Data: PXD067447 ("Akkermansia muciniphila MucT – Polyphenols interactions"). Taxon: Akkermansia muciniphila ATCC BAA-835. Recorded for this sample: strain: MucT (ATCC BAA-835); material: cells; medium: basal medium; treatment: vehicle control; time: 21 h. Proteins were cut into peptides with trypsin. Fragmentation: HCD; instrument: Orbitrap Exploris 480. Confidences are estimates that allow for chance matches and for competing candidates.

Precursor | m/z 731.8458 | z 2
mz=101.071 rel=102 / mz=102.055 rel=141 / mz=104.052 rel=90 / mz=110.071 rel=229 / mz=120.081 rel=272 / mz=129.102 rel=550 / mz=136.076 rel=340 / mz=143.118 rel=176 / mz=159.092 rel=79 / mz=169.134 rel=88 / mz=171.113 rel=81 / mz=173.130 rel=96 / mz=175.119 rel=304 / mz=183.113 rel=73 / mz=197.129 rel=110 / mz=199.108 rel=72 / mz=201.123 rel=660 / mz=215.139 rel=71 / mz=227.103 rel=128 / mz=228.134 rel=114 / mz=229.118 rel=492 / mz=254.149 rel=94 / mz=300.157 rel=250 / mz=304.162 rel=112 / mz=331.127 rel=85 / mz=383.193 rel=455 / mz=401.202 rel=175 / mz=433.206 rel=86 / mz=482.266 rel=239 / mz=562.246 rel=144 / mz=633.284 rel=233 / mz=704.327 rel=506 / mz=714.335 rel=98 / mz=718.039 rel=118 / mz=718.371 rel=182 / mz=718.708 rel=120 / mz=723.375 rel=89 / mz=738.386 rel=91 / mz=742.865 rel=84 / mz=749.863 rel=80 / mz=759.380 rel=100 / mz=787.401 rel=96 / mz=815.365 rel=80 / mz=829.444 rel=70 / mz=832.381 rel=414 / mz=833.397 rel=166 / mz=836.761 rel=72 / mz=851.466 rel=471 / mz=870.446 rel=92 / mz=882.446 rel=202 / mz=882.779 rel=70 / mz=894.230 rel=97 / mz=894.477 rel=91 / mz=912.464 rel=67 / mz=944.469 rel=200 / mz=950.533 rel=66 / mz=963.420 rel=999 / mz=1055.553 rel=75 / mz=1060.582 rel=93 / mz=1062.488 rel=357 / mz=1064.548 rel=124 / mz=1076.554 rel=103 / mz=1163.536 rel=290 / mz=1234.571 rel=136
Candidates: {"DLATVMQAAEEER": "99%"}
PTMs: none; Monoisotopic mass: 1461.6770 Da; Error: +0.1 ppm; Explained intensity: 51%; Source protein: Chaperone protein ClpB (clpB, B2UQD4); Residues: 85-97; Species: Akkermansia muciniphila; Residues the ladder does not order: D1-L2
Interpreted peaks: y8 at 963.420; a2 at 201.123; y6 at 704.327; b2 at 229.118; b4-H2O at 383.193; y7 at 832.381; y9 at 1062.488; y1 at 175.119; y10 at 1163.536; b3 at 300.157; b5-H2O at 482.266; y5 at 633.284; b4 at 401.202; y4 at 562.246; E immonium at 102.055; y11 at 1234.571; y2 at 304.162; Q immonium at 101.071; M immonium at 104.052; y3 at 433.206